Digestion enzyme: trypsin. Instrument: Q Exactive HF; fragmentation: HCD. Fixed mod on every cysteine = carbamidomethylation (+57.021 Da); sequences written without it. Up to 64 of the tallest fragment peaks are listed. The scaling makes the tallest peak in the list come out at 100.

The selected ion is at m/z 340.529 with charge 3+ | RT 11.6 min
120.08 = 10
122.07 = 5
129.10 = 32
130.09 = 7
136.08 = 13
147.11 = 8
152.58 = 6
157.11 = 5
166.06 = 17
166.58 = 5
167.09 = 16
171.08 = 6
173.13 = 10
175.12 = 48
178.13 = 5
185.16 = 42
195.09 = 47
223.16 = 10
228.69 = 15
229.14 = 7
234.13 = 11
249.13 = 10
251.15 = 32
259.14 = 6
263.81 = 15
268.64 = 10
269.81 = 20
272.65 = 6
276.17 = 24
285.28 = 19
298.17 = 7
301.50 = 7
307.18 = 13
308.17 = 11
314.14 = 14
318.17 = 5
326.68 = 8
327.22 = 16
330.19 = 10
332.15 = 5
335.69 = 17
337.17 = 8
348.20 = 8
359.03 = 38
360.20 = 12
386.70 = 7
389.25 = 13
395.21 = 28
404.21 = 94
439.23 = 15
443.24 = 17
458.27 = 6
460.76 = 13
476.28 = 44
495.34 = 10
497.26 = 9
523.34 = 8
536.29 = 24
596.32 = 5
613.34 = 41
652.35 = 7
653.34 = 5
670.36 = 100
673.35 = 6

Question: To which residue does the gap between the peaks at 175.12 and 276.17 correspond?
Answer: The residue mass of threonine (T) is 101.05, which matches the gap of 101.05.

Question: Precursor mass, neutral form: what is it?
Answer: 1018.565 Da. Working: subtract the proton mass 1.00728 from the m/z, then multiply by 3.

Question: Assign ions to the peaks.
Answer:
175.12  y1
276.17  y2
389.25  y3
476.28  y4
613.34  y5
307.18  y5++
670.36  y6
335.69  y6++
404.21  y7++
269.81  y7+++
460.76  y8++
272.65  b5++
157.11  y1-H2O
259.14  y2-NH3
458.27  y4-H2O
298.17  y5-H2O++
652.35  y6-H2O
653.34  y6-NH3
326.68  y6-H2O++
395.21  y7-H2O++
185.16  a2
167.09  int. HG-CO
195.09  int. HG
223.16  int. LH-CO
251.15  int. LH
308.17  int. LHG
332.15  int. HGH
439.23  int. HSLT

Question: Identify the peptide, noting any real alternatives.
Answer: VLHGHSLTR
Probability: 0.99